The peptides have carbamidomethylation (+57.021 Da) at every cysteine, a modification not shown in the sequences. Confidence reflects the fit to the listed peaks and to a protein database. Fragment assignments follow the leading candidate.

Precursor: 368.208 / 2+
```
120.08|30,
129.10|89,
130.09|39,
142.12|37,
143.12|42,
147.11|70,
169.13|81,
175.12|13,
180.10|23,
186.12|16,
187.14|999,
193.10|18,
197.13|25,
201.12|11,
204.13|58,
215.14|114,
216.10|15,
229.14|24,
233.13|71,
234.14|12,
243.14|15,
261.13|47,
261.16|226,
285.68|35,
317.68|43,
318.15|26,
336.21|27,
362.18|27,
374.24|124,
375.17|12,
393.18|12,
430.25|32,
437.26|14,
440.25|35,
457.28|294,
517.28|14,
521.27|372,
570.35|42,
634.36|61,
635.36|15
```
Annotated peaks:
187.14  a2
521.27  y5
457.28  y5-CH4SO
261.16  y3
374.24  y4
215.14  b2
129.10  y1-H2O
233.13  internal-IM[Oxidation]-CO
147.11  y1
634.36  y6
204.13  y2
261.13  internal-IM[Oxidation]
317.68  y6^2
130.09  y1-NH3
285.68  y6-CH4SO^2
362.18  b3
336.21  p-CH4SO^2
318.15  internal-M[Oxidation]IG
197.13  b2-H2O
186.12  y2-H2O
243.14  y3-H2O
375.17  internal-M[Oxidation]IGG
Call: TIM[Oxidation]IGGK, 0.99
Calculated mass: 734.3997 Da
Explained intensity: 86%
Protein: Glycogen phosphorylase, muscle form (Pygm, Q9WUB3)
Position in protein: 603-609
Neutral mass: 734.401 Da
Order not shown by the fragments: none

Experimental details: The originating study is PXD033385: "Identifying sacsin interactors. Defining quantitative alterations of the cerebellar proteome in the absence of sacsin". Species listed for the study: Homo sapiens and Mus musculus. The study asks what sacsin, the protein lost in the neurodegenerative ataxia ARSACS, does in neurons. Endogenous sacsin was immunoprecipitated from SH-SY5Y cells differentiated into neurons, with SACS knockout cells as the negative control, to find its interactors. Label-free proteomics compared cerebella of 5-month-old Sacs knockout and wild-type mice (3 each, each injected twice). Digestion of the proteins employed trypsin. Fragmented using HCD.